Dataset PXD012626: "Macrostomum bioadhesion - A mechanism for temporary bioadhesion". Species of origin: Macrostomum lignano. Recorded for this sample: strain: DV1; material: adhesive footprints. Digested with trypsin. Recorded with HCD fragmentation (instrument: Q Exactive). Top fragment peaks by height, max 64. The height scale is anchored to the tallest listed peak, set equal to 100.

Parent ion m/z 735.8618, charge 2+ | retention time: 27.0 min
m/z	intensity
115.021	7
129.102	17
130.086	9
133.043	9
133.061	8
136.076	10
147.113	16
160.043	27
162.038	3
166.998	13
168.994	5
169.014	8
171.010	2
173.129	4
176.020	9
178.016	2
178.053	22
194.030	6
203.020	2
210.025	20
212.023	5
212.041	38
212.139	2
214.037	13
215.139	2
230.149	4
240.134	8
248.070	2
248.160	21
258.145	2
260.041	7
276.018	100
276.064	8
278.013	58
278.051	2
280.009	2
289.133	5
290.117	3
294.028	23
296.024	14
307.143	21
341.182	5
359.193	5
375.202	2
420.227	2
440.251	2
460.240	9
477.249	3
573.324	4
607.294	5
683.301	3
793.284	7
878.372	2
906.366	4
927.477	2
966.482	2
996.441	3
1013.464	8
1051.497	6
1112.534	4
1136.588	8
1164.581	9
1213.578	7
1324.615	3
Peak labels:
m/z 129.102: y1-H2O
m/z 130.086: y1-NH3
m/z 133.043: immonium C(cam)
m/z 136.076: immonium Y
m/z 147.113: y1
m/z 230.149: a3
m/z 240.134: b3-H2O
m/z 258.145: b3
m/z 289.133: y2-H2O
m/z 290.117: y2-NH3
m/z 307.143: y2
m/z 341.182: b4-H2O
m/z 359.193: b4
m/z 420.227: y3
m/z 440.251: b5-H2O
m/z 477.249: y4
m/z 607.294: y10(2+)
m/z 996.441: y8-NH3
m/z 1013.464: y8
m/z 1051.497: b10
m/z 1112.534: y9
m/z 1136.588: a11
m/z 1164.581: b11
m/z 1213.578: y10
m/z 1324.615: b12
Sequence: GSITVGRC(+57.02)YGLC(+57.02)K - 99%
Modifications: carbamidomethylation on C8 and carbamidomethylation on C12
Calculated mass: 1469.7119 Da
Bonds covered: 7 of 12
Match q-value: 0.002
Neutral mass: 1469.709 Da
Residues whose order the peaks leave open: G1-I3, G6-Y9